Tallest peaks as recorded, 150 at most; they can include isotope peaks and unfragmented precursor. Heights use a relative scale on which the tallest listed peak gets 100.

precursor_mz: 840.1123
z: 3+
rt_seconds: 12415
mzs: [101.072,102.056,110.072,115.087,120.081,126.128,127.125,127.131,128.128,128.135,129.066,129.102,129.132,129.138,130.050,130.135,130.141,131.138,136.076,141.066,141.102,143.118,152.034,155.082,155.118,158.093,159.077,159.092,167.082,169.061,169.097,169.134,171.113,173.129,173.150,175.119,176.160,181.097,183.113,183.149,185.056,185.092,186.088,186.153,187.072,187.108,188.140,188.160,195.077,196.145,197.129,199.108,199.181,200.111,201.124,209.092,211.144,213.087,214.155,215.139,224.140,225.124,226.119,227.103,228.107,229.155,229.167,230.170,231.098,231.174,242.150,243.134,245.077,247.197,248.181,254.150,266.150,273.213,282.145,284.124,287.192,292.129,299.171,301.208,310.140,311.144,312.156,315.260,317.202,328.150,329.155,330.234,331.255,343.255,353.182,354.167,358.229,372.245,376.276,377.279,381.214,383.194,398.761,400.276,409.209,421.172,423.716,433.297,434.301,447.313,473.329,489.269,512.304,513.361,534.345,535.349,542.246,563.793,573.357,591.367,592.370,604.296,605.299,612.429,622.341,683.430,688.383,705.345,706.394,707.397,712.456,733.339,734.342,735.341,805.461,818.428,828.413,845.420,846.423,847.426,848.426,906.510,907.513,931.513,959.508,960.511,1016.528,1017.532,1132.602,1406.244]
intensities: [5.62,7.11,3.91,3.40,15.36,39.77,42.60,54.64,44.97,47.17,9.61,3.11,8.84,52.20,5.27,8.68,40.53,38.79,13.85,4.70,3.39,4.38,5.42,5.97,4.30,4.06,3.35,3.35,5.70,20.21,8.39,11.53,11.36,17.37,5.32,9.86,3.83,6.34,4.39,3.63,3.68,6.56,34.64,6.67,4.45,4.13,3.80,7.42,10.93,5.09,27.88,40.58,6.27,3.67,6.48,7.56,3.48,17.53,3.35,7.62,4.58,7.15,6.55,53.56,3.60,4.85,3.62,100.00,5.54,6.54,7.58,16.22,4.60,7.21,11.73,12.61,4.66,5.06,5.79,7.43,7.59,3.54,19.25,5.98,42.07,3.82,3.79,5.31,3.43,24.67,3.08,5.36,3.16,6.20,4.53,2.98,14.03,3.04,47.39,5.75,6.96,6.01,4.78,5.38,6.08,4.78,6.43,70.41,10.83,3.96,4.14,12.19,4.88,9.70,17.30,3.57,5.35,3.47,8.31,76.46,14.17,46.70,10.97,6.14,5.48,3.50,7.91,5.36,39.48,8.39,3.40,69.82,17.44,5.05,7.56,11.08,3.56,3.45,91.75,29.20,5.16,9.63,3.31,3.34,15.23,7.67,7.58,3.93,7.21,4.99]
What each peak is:
- y1+, 376.276
- y2+, 433.297
- y3+, 534.345
- y4+, 591.367
- y5+, 706.394
- y6+, 805.461
- y7+, 906.510
- y9+, 1132.602
- b1+, 287.192
- b2+, 358.229
- b3+, 489.269
- b4+, 604.296
- b5+, 733.339
- b6+, 846.423
- b7+, 959.508
- b8+, 1016.528
- y4-H2O+, 573.357
- y5-H2O+, 688.383
- b6-H2O+, 828.413
- a2+, 330.234
- a5+, 705.345
- a6+, 818.428
- a7+, 931.513
- IGQ internal, 299.171
- PET-H2O internal, 310.140
- PET internal, 328.150
- PETVD internal, 542.246
- imm(Q), 101.072
- imm(E), 102.056
- cleaved tag, 230.170
- tag reporter, 126.128
- tag reporter, 127.125
- tag reporter, 127.131
- tag reporter, 128.128
- tag reporter, 128.135
- tag reporter, 129.132
- tag reporter, 129.138
- tag reporter, 130.135
- tag reporter, 130.141
- tag reporter, 131.138
- cleaved tag isotope, 231.174
- PET-H2O internal isotope, 311.144
- PET internal isotope, 329.155
- y1+ isotope, 377.279
- y2+ isotope, 434.301
- y3+ isotope, 535.349
- y4+ isotope, 592.370
- b4+ isotope, 605.299
- y5+ isotope, 707.397
- b5+ isotope, 734.342
- b5+ 2nd isotope, 735.341
- b6+ isotope, 847.426
- b6+ 2nd isotope, 848.426
- y7+ isotope, 907.513
- b7+ isotope, 960.511
- b8+ isotope, 1017.532
Top candidate: (+229.16)-GAMDELIGQLEPETVDGTGK(+229.16)
ID confidence: 99%
Mods: a TMT 6/10/11-plex tag on the N-terminus and a TMT 6/10/11-plex tag on K20 | Formula: C102[13C]8H182N24[15N]2O38S | Calculated monoisotopic mass: 2517.3038 Da | Precursor error: +4.5 ppm | Backbone bonds with an ion: 16 of 19 | Observed mass: 2517.315 Da

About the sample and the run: In terms of species, the sample is from Emiliania huxleyi. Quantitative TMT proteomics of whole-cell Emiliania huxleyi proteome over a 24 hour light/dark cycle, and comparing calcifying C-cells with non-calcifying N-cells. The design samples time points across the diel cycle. Cells sonicated in SDS buffer, FASP/on-filter tryptic digest, TMT labelling, C18 desalting; nanoLC (EASY-nLC 1000, C18, 4 h gradient) on Q Exactive HF. Protein digestion was performed with trypsin. Run on Q Exactive HF, fragmented with HCD.